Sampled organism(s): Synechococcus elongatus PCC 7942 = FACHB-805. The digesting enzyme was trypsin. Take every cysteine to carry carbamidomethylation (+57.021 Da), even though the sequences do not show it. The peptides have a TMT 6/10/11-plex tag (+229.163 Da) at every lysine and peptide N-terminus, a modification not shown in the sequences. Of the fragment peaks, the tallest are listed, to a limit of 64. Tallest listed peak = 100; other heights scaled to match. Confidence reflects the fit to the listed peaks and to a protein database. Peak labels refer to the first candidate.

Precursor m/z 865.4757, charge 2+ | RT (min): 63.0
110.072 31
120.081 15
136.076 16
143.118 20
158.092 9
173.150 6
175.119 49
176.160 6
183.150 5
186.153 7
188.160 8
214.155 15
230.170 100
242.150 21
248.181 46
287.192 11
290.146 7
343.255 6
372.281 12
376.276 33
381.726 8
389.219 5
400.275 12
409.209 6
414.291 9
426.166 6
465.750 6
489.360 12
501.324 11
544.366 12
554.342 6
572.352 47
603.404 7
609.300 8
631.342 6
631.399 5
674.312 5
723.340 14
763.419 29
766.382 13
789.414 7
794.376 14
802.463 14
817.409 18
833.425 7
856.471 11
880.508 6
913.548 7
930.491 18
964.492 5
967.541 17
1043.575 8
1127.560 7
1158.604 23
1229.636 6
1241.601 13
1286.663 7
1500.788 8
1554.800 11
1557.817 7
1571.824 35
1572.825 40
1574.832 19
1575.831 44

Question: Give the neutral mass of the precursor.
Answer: 1728.937 Da, from (m/z − 1.00728) × 2.

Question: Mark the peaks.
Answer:
y1 +K 376.276
y2 +I 489.360
y3 +N 603.404
y6 +GGY 880.508
y7 +S 967.541
y9 +FD 1229.636
b1 +G 287.192
b2 +L 400.275
b3 +T 501.324
b5 +FD 763.419
b8 +SGG 964.492
b9 +Y 1127.560
b10 +N 1241.601
a2 372.281
precursor-H2O^2 856.471
imm F 120.081
imm Y 136.076
cleaved tag 230.170

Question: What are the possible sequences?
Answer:
* GLTFDSGGYNIK	confident, 99%